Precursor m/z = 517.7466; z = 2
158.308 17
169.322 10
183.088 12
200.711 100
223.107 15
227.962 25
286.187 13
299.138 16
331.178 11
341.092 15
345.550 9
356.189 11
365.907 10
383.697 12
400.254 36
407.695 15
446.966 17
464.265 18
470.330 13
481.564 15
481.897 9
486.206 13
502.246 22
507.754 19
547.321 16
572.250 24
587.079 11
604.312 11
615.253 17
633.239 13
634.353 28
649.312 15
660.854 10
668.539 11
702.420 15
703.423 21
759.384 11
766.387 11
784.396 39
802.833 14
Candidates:
1. SYSEFFVR	weak
Fragment assignments: 784.40 y6, 766.39 y6-H2O, 383.70 y6-H2O 2+, 223.11 a2

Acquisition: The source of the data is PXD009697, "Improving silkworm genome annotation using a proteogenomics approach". Sample source (organism): Bombyx mori. Digestion: trypsin. Data were collected on LTQ Orbitrap.